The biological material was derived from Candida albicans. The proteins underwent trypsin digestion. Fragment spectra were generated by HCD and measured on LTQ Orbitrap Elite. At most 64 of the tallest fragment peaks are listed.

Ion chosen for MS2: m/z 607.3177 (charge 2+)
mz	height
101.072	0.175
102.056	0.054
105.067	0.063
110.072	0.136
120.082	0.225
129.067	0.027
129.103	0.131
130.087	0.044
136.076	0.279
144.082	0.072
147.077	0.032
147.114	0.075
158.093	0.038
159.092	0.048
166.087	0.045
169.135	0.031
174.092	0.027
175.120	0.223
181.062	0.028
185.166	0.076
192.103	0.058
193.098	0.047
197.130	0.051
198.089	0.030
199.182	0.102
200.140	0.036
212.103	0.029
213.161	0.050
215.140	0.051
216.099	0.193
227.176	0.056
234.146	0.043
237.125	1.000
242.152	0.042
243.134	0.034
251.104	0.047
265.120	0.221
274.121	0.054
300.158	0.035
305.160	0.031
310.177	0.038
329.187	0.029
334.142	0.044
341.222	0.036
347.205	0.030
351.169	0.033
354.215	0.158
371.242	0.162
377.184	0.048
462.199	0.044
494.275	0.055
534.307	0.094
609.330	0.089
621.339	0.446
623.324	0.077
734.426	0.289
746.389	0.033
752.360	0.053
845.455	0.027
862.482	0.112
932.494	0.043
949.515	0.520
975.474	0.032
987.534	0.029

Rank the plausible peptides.
TYSQISYPVR, almost certain, 99%

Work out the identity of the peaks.
101.072 = Imm-Q, 136.076 = Imm-Y, 158.093 = y(1)-NH3, 169.135 = internal PV-CO, 175.120 = y(1), 197.130 = internal PV, 198.089 = internal SQ-H2O, 216.099 = internal SQ, 237.125 = a(2), 242.152 = internal QI, 251.104 = internal YS, 265.120 = b(2), 334.142 = b(3)-H2O, 354.215 = y(3)-NH3, 371.242 = y(3), 462.199 = b(4)-H2O, 534.307 = y(4), 621.339 = y(5), 734.426 = y(6), 845.455 = y(7)-NH3, 862.482 = y(7), 932.494 = y(8)-NH3, 949.515 = y(8)

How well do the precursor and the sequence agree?
The m/z should be 607.3142 in theory, so the error is +5.7 ppm.

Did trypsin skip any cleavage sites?
No, none.

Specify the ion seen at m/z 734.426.
Assignment for m/z 734.426: y(6), i.e. the last 6 residues (ISYPVR), charge 1+.